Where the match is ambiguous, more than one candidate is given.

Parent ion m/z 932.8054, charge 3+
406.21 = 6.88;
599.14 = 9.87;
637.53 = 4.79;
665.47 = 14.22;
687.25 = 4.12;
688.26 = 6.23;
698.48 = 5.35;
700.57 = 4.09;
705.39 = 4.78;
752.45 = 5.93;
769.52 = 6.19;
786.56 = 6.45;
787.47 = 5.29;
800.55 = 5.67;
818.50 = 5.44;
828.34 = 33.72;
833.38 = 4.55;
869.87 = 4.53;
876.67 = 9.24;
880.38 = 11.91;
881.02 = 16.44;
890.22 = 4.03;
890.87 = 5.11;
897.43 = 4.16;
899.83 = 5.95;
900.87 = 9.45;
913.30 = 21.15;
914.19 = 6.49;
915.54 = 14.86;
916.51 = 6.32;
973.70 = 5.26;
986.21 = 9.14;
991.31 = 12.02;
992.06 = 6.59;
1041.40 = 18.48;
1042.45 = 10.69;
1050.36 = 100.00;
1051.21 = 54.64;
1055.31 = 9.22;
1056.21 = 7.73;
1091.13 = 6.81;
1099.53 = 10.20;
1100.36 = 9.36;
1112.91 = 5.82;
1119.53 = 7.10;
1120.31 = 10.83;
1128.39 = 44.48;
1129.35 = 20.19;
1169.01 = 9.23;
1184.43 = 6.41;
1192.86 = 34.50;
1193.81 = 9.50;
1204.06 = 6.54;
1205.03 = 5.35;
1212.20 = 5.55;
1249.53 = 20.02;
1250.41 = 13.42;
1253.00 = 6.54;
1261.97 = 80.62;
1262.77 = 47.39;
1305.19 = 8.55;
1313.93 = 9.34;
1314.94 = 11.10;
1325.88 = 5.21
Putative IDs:
- VAELEGVPGASATRERGSGFHNIADQK (99%)
Mods: none; Chemical formula: C118H190N38O41; Error: -0.2 ppm; Matched intensity: 44%; Bond coverage: 13 of 26; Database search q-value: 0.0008
Fragment ions: 1050.36 y20++ | 1261.97 b25++ | 1128.39 y22++ | 1192.86 y23++ | 913.30 b19++ | 1249.53 y24++ | 665.47 y12++ | 1099.53 y21++ or y10-NH3+ | 599.14 b6+ | 1313.93 y25++ | 1169.01 b23++ | 1055.31 b21++ | 1204.06 b24++ | 688.26 y6+ | 698.48 b7+ | 1325.88 b26++

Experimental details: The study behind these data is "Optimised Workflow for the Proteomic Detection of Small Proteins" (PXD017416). The sample was prepared from Bacillus subtilis subsp. subtilis str. 168. The sample: strain: 168 trp+; material: cells (intracellular proteins); extract: Lys-C digest; method: LTQ Orbitrap Elite, CID. Fragmentation was done with CID. Fragment masses are of low resolution, good to about 0.5 m/z.